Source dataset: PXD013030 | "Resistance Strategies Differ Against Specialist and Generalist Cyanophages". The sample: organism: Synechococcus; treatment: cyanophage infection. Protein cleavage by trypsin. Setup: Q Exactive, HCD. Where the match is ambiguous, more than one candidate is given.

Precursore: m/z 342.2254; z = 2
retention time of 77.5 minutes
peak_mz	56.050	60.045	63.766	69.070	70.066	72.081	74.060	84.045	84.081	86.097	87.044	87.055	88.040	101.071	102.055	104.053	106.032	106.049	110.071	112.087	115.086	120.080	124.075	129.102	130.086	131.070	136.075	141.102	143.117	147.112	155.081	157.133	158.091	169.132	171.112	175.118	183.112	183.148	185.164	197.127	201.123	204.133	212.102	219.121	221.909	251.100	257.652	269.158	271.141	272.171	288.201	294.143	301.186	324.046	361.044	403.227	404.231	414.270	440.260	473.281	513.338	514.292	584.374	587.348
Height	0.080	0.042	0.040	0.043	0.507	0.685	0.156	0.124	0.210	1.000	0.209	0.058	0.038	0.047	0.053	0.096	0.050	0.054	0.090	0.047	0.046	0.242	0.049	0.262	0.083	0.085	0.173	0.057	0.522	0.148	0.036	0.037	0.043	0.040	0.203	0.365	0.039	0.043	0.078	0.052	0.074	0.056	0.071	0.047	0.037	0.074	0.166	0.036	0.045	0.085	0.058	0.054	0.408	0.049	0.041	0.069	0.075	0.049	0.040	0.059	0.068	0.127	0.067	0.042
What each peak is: {"86.097": "imm. L/I", "72.081": "imm. V", "143.117": "a2", "70.066": "imm. P", "301.186": "y3", "129.102": "y1-H2O", "84.081": "imm. K-NH3", "171.112": "b2", "147.112": "y1", "130.086": "y1-NH3", "513.338": "y5", "584.374": "y6", "204.133": "y2", "414.270": "y4", "155.081": "int(PG)"}
Proposed sequence: VAVLPGK, very strong, 98%
Elemental formula: C32H58N8O8; Calculated monoisotopic mass: 682.4378 Da; Precursor mass error: -2.2 ppm; Intensity explained: 53%; Bond coverage: 6 of 6